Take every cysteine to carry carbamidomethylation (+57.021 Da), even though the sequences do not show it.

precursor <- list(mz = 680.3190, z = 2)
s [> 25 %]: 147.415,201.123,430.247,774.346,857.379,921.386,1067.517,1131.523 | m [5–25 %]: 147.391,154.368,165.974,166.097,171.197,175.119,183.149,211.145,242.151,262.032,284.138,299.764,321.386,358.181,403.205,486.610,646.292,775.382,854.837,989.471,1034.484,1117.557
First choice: DLPLM[+15.9949]QQDNNR (confidence 0.99)
Modified residues: oxidation on M5
Monoisotopic mass: 1358.6249 Da
Precursor mass error: -1.0 ppm
Matched intensity: 46%
Backbone bonds with an ion: 7 of 10
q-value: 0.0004
Protein: Guanine nucleotide exchange factor MSS4 homolog (LOC113494096, A0A7E5VIG2)
Organism: Trichoplusia ni
Measured neutral mass: 1358.623 Da
Fragment ions: 175.12 y1, 183.15 int. LP-28, 201.12 a2, 211.15 int. LP, 358.18 int. PLM[+15.9949], 403.21 y3, 646.29 y5, 774.35 y6, 921.39 y7, 1034.48 y8, 1131.52 y9

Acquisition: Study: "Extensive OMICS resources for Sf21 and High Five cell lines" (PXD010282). The study's record names Spodoptera frugiperda and Trichoplusia ni. Conditions of this sample: strain: High Five; material: cells; extract: tryptic peptides, high pH reversed-phase prefractionated; method: MaxQuant Andromeda peak list, HCD FTMS. Protein cleavage by trypsin. Charge deconvolution was applied to those fragments whose charge was readable.